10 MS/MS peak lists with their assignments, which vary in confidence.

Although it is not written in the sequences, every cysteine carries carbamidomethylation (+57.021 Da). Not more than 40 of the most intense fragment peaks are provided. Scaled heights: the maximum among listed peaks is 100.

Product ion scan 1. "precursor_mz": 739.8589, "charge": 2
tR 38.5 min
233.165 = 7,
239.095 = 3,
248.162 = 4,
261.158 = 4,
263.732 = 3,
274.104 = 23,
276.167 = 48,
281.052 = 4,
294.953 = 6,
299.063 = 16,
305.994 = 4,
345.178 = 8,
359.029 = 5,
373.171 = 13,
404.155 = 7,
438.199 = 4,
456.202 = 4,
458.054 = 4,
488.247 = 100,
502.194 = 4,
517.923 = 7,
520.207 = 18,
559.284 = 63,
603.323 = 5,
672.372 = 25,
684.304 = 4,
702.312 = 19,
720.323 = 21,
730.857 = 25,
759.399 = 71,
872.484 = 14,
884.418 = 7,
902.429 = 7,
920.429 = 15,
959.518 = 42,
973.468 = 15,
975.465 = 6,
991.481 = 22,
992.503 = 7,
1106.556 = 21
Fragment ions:
| m/z | ion |
|---|---|
| 276.167 | y2 |
| 488.247 | y4 |
| 559.284 | y5 |
| 672.372 | y6 |
| 759.399 | y7 |
| 872.484 | y8 |
| 959.518 | y9 |
| 1106.556 | y10 |
| 603.323 | y11(2+) |
| 274.104 | b3 |
| 373.171 | b4 |
| 520.207 | b5 |
| 720.323 | b7 |
| 920.429 | b9 |
| 991.481 | b10 |
| 502.194 | b5-H2O |
| 702.312 | b7-H2O |
| 902.429 | b9-H2O |
| 973.468 | b10-H2O |
| 345.178 | a4 |
| 730.857 | prec-H2O(2+) |
Candidates, best first: {"TGDVM[Oxidation]SLSLAPDTR": "99%"}
Modified residues: oxidation on M5 | Calculated monoisotopic mass: 1477.7083 Da | Precursor error: -3.4 ppm | Intensity explained: 84% | Protein match: Guanine nucleotide-binding protein G(I)/G(S)/G(T) subunit beta-1 (GNB1, P62873) | Precursor neutral mass: 1477.703 Da | Order not fixed by the main ion series: T1-D3, P11-D12, T13-R14

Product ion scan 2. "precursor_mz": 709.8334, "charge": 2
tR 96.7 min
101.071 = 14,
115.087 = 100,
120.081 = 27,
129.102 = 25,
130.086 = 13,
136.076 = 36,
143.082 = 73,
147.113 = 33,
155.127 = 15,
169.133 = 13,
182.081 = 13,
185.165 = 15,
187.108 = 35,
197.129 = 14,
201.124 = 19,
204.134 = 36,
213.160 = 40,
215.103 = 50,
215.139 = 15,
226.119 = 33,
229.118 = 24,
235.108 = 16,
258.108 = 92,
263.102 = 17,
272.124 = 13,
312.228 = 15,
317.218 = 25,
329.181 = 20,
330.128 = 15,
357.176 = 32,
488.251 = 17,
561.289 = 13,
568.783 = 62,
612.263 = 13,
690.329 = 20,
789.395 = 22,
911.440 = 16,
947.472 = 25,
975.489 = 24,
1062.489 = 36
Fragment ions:
| m/z | ion |
|---|---|
| 147.113 | y1 |
| 204.134 | y2 |
| 317.218 | y3 |
| 561.289 | y5 |
| 690.329 | y6 |
| 789.395 | y7 |
| 947.472 | y9 |
| 1062.489 | y10 |
| 143.082 | b1 |
| 258.108 | b2 |
| 357.176 | b3 |
| 129.102 | y1-H2O |
| 130.086 | y1-NH3 |
| 187.108 | y2-NH3 |
| 612.263 | b6-H2O |
| 115.087 | a1 |
| 329.181 | a3 |
| 201.124 | int(TV) |
| 215.103 | int(DV) |
| 229.118 | int(VE) |
| 272.124 | int(VDG) |
| 330.128 | int(DVD) |
Candidates, best first: {"[Carbamyl]-VDVDGTVEEDLGK": "99%"}
Modified residues: carbamylation on the N-terminus | Calculated monoisotopic mass: 1417.6573 Da | Precursor error: -3.5 ppm | Intensity explained: 65% | Protein match: Endoplasmin (HSP90B1, P14625) | Precursor neutral mass: 1417.652 Da | Order not fixed by the main ion series: G5-T6, E9-D10

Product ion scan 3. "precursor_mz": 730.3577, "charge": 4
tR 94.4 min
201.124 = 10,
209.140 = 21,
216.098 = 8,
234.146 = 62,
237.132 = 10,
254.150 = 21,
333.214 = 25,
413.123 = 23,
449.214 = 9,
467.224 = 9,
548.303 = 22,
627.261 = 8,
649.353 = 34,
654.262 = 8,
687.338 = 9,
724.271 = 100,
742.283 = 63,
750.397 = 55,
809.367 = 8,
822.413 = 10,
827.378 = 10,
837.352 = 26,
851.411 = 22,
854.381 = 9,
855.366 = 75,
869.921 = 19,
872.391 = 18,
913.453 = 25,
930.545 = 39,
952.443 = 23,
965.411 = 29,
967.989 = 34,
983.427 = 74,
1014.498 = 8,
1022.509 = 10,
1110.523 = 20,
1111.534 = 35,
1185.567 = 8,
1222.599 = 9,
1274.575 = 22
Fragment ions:
| m/z | ion |
|---|---|
| 234.146 | y2 |
| 333.214 | y3 |
| 548.303 | y5 |
| 649.353 | y6 |
| 750.397 | y7 |
| 913.453 | y8 |
| 1014.498 | y9 |
| 869.921 | y16(2+) |
| 967.989 | y18(2+) |
| 467.224 | b4 |
| 627.261 | b5 |
| 742.283 | b6 |
| 855.366 | b7 |
| 983.427 | b8 |
| 952.443 | b17(2+) |
| 1185.567 | b21(2+) |
| 449.214 | b4-H2O |
| 724.271 | b6-H2O |
| 837.352 | b7-H2O |
| 965.411 | b8-H2O |
| 201.124 | int(TV) |
| 209.140 | int(VH-CO) |
| 216.098 | int(SQ) |
| 237.132 | int(VH) |
| 254.150 | int(PVG) |
| 413.123 | int(HCD) |
Candidates, best first: {"ETVHCDLQPVGPERGEVTYTTSQVSK as its M+1 isotope": "90%"}
Modified residues: only the fixed ones | Calculated monoisotopic mass: 2916.3924 Da | Intensity explained: 78% | Protein match: Endoglin (ENG, P17813) | Precursor neutral mass: 2917.402 Da (M+1 peak) | Order not fixed by the main ion series: E1-H4, P9-V10, G11-V17, S22-Q23, S25-K26

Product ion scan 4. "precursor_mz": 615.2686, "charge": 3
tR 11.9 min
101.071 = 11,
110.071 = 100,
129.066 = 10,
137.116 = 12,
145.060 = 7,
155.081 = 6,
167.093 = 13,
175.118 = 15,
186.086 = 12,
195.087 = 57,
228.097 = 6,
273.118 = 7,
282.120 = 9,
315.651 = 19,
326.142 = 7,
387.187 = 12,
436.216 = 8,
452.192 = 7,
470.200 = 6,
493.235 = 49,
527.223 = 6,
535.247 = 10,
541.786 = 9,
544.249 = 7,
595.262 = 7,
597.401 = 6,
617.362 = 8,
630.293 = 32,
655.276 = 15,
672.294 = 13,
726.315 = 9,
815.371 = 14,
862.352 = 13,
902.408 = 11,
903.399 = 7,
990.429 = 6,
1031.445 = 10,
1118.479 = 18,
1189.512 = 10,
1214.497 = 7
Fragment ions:
| m/z | ion |
|---|---|
| 175.118 | y1 |
| 436.216 | y4 |
| 493.235 | y5 |
| 630.293 | y6 |
| 315.651 | y6(2+) |
| 815.371 | y8 |
| 902.408 | y9 |
| 1214.497 | b13 |
| 145.060 | int(GS) |
| 167.093 | int(HG-CO) |
| 186.086 | int(GQ) |
| 195.087 | int(HG) |
| 273.118 | int(SGQ) |
| 282.120 | int(HGS) |
| 101.071 | imm. Q |
| 110.071 | imm. H |
Candidates, best first: {"[Acetyl]-HGSTSGQASSSGQHGSSSR": "90%"}
Modified residues: acetylation on the N-terminus | Calculated monoisotopic mass: 1842.7841 Da | Precursor error: -0.1 ppm | Intensity explained: 63% | Protein match: Hornerin (HRNR, Q86YZ3) | Precursor neutral mass: 1842.784 Da | Order not fixed by the main ion series: H1-S10, G12-Q13

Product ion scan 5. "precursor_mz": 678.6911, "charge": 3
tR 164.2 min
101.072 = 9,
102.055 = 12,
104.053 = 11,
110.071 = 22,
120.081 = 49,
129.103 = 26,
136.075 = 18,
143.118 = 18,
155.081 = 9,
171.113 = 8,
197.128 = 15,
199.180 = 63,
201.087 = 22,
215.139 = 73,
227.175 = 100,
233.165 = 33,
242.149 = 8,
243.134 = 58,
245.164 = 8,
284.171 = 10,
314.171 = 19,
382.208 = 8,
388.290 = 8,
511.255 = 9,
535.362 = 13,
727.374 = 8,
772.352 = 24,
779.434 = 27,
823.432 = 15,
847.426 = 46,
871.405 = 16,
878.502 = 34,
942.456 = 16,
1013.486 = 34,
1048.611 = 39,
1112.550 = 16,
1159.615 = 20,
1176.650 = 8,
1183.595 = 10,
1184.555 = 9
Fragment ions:
| m/z | ion |
|---|---|
| 284.171 | y2 |
| 772.352 | y6 |
| 871.405 | y7 |
| 942.456 | y8 |
| 1013.486 | y9 |
| 1112.550 | y10 |
| 1183.595 | y11 |
| 847.426 | y16(2+) |
| 227.175 | b2 |
| 129.103 | y1-H2O |
| 199.180 | a2 |
| 242.149 | int(AVA) |
| 382.208 | int(PGIN) |
| 511.255 | int(PGINE) |
| 102.055 | imm. E |
| 110.071 | imm. H |
Candidates, best first: {"ILIPGINEAVAAVTEEEHK as its M+1 isotope": "85%", "ILIPGIN[Deamidated]EAVAAVTEEEHK": "5%"}
A deamidated peptide is hard to tell from a heavier isotope of the unmodified one.
Modified residues: none | Calculated monoisotopic mass: 2032.0841 Da | Intensity explained: 44% | Protein match: Cytosolic non-specific dipeptidase (CNDP2, Q96KP4) | Precursor neutral mass: 2033.051 Da (M+1 peak) | Order not fixed by the main ion series: P4-E8, T14-E17, H18-K19

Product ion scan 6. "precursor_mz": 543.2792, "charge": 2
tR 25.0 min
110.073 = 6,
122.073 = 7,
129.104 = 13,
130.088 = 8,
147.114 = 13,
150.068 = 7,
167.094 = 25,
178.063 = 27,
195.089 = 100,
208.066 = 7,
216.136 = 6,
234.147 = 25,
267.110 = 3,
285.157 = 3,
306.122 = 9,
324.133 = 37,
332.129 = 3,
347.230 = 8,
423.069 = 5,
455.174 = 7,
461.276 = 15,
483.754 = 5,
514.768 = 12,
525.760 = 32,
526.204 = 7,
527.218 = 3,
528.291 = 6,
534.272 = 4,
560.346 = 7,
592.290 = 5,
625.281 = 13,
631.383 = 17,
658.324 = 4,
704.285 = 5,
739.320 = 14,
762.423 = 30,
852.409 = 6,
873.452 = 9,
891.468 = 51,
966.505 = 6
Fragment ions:
| m/z | ion |
|---|---|
| 147.114 | y1 |
| 234.147 | y2 |
| 347.230 | y3 |
| 461.276 | y4 |
| 560.346 | y5 |
| 631.383 | y6 |
| 762.423 | y7 |
| 891.468 | y8 |
| 514.768 | y9(2+) |
| 195.089 | b2 |
| 324.133 | b3 |
| 455.174 | b4 |
| 625.281 | b6 |
| 739.320 | b7 |
| 852.409 | b8 |
| 129.104 | y1-H2O |
| 130.088 | y1-NH3 |
| 216.136 | y2-H2O |
| 873.452 | y8-H2O |
| 306.122 | b3-H2O |
| 167.094 | a2 |
| 534.272 | prec-H2O(2+) |
| 267.110 | int(HE) |
| 285.157 | int(AVN) |
| 332.129 | int(EMA) |
| 110.073 | imm. H |
Candidates, best first: {"GHEMAVNLSK": "99%"}
Modified residues: none | Calculated monoisotopic mass: 1084.5335 Da | Precursor error: +9.5 ppm | Intensity explained: 78% | Protein match: Translation initiation factor eIF2B subunit beta (EIF2B2, P49770) | Precursor neutral mass: 1084.544 Da | Order not fixed by the main ion series: none

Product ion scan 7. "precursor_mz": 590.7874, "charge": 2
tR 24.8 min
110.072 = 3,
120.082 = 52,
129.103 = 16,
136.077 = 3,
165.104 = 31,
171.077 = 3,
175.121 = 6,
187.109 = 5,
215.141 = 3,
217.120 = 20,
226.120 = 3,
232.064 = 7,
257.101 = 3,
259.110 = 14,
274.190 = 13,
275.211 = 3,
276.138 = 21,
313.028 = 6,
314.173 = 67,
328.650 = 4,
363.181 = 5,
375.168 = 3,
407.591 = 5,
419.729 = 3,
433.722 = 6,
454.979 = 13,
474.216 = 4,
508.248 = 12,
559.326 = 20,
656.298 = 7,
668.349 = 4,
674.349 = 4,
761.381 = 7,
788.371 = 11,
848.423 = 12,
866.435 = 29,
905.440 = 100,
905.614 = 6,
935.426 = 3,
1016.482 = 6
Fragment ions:
| m/z | ion |
|---|---|
| 175.121 | y1 |
| 274.190 | y2 |
| 559.326 | y5 |
| 674.349 | y6 |
| 761.381 | y7 |
| 848.423 | y8 |
| 905.440 | y9 |
| 276.138 | b2 |
| 1016.482 | y10-NH3 |
| 508.248 | y10-H2O(2+) |
| 259.110 | b2-NH3 |
| 120.082 | imm. F |
Candidates, best first: {"FQGSSDGVEVR": "99%"}
Modified residues: none | Calculated monoisotopic mass: 1179.5520 Da | Precursor error: +7.0 ppm | Intensity explained: 49% | Protein match: Translation initiation factor eIF2B subunit epsilon (EIF2B5, Q13144) | Precursor neutral mass: 1179.560 Da | Order not fixed by the main ion series: F1-Q2, G7-E9

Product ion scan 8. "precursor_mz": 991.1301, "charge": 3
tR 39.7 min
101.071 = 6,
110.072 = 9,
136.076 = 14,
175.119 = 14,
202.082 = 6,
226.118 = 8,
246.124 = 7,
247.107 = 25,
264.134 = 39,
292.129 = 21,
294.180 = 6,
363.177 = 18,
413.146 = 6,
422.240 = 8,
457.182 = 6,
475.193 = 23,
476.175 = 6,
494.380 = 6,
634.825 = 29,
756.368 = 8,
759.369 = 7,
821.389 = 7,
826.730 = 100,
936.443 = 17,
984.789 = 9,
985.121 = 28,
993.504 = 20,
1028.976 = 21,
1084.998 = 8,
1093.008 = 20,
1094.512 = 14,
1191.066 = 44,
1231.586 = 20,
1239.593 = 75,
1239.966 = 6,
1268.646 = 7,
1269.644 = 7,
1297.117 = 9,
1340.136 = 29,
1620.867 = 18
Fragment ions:
| m/z | ion |
|---|---|
| 175.119 | y1 |
| 1268.646 | y12 |
| 634.825 | y12(2+) |
| 756.368 | y15(2+) |
| 1028.976 | y20(2+) |
| 1093.008 | y21(2+) |
| 1191.066 | y23(2+) |
| 1239.593 | y24(2+) |
| 1340.136 | y26(2+) |
| 292.129 | b2 |
| 475.193 | b4-H2O |
| 476.175 | b4-NH3 |
| 101.071 | a1 |
| 264.134 | a2 |
| 984.789 | prec-H2O(3+) |
| 985.121 | prec-NH3(3+) |
| 202.082 | int(SN) |
| 294.180 | int(PPV) |
| 422.240 | int(PPVQ) |
| 136.076 | imm. Y |
| 1269.644 | y12+i |
Candidates, best first: {"QYSNPPVQGEVMEGADNQGAGEQGRPVR as its M+1 isotope": "90%"}
Modified residues: none | Calculated monoisotopic mass: 2969.3686 Da | Intensity explained: 57% | Protein match: Y-box-binding protein 1 (YBX1, P67809) | Precursor neutral mass: 2970.368 Da (M+1 peak) | Order not fixed by the main ion series: Q1-Y2, S3-N4, P6-V7, G9-E13, G14-D16, N17-V27

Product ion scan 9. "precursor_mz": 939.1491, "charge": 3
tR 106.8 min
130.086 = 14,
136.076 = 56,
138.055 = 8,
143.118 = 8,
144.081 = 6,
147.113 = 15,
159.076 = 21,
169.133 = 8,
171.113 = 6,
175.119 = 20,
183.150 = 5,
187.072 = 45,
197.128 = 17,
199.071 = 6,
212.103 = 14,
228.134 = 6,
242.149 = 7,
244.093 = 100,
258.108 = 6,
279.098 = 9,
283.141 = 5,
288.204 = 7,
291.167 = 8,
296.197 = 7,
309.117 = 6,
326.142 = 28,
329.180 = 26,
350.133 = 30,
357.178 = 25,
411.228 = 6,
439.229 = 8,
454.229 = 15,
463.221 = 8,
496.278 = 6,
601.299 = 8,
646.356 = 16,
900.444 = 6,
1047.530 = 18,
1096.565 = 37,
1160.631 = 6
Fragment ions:
| m/z | ion |
|---|---|
| 147.113 | y1 |
| 291.167 | y3 |
| 454.229 | y4 |
| 601.299 | y5 |
| 900.444 | y8 |
| 1096.565 | y10 |
| 187.072 | b2 |
| 244.093 | b3 |
| 357.178 | b4 |
| 130.086 | y1-NH3 |
| 159.076 | a2 |
| 329.180 | a4 |
| 143.118 | int(GL-CO) |
| 169.133 | int(PV-CO) |
| 171.113 | int(GL) |
| 197.128 | int(PV) |
| 212.103 | int(PN) |
| 228.134 | int(NL) |
| 242.149 | int(AGL) |
| 279.098 | int(YD) |
| 283.141 | int(APN) |
| 296.197 | int(PVV) |
| 350.133 | int(YDA) |
| 439.229 | int(PNNL) |
| 463.221 | int(DAYL) |
| 496.278 | int(PVVAE) |
| 136.076 | imm. Y |
Candidates, best first: {"DAGLVYDAYLAPNNLKPVVAEFYGSK as its M+1 isotope": "80%", "DAGLVYDAYLAPNN[Deamidated]LKPVVAEFYGSK": "5%"}
A deamidated peptide is hard to tell from a heavier isotope of the unmodified one.
Protein match: Serotransferrin (TF, P02787) | Precursor neutral mass: 2814.425 Da (M+1 peak)

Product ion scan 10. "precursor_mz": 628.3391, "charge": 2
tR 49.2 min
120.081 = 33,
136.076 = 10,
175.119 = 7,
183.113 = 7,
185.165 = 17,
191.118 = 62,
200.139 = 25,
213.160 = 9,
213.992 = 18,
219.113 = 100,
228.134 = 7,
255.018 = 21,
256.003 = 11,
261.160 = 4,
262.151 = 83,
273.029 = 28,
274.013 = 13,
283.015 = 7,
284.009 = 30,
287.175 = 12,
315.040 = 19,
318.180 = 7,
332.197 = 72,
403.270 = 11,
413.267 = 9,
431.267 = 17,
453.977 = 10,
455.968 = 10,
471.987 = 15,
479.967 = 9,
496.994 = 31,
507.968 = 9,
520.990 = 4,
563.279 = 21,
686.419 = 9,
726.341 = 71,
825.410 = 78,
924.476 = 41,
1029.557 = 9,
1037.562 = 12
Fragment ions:
| m/z | ion |
|---|---|
| 175.119 | y1 |
| 262.151 | y2 |
| 563.279 | y5 |
| 726.341 | y6 |
| 825.410 | y7 |
| 924.476 | y8 |
| 1037.562 | y9 |
| 219.113 | b2 |
| 332.197 | b3 |
| 431.267 | b4 |
| 191.118 | a2 |
| 403.270 | a4 |
| 185.165 | int(LV-CO) |
| 213.160 | int(LV) |
| 261.160 | int(FL) |
| 120.081 | imm. F |
| 136.076 | imm. Y |
Candidates, best first: {"AFLVVYSVDSR": "99%"}
Modified residues: none | Calculated monoisotopic mass: 1254.6608 Da | Precursor error: +2.2 ppm | Intensity explained: 67% | Protein match: Ras-like protein family member 12 (RASL12, Q9NYN1) | Precursor neutral mass: 1254.664 Da | Order not fixed by the main ion series: A1-F2, S7-D9

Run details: Sample from Homo sapiens. The method of fragmentation was HCD.